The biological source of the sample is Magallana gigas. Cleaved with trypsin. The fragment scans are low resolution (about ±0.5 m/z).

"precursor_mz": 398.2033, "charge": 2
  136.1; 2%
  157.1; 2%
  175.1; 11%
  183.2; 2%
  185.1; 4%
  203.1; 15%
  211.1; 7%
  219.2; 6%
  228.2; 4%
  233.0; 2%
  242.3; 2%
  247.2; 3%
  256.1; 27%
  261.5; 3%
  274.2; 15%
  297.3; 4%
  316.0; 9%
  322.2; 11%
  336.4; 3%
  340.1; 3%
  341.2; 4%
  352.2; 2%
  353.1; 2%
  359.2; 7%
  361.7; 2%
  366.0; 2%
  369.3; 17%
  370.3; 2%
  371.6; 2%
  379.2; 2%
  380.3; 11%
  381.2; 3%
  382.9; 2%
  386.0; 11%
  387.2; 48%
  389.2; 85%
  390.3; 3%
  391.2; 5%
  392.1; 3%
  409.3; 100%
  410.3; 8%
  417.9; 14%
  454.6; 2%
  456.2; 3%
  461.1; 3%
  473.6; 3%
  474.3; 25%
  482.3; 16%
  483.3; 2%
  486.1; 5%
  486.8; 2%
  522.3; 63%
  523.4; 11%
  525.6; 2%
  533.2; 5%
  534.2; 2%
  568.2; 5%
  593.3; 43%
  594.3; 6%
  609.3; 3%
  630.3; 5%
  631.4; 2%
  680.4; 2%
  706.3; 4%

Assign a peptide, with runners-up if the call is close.
  DSAISFR, 99%

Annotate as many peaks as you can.
175.1 y1 or a2, 185.1 b2-18, 203.1 b2, 256.1 b3-18, 274.2 b3, 322.2 y2, 369.3 b4-18, 370.3 b4-18+i, 387.2 b4, 389.2 precursor-18(2+), 391.2 y3-18, 409.3 y3, 410.3 y3+i, 456.2 b5-18, 474.3 b5, 522.3 y4, 523.4 y4+i, 593.3 y5, 594.3 y5+i

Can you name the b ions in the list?
b2, b3, b4 and b5.